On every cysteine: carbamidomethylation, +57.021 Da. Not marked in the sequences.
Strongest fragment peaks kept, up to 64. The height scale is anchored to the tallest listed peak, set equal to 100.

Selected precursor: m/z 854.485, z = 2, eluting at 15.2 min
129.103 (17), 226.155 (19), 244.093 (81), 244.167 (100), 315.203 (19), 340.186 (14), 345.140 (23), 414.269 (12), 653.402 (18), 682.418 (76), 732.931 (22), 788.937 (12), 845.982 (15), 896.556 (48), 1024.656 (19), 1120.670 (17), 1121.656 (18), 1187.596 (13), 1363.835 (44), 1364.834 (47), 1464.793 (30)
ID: NETPIEKPKKEVAPK (very strong)
Monoisotopic mass: 1706.9567 Da; Cleavages seen: 7 of 14; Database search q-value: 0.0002; Observed mass: 1706.955 Da
Annotation:
- y1-18, 129.103
- y2-18, 226.155
- b2, 244.093
- y2, 244.167
- y3, 315.203
- internal PIE, 340.186
- b3, 345.140
- y4, 414.269
- y6-18, 653.402
- y12(2+), 682.418
- y13(2+), 732.931
- y14-17(2+), 788.937
- p-17(2+), 845.982
- y8, 896.556
- y9, 1024.656
- y12, 1363.835
- y12 13C, 1364.834
- b13, 1464.793

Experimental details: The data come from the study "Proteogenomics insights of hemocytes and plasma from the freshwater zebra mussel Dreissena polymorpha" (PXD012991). This sample is of Dreissena polymorpha origin. Proteolysis: trypsin. Acquisition was done on Q Exactive.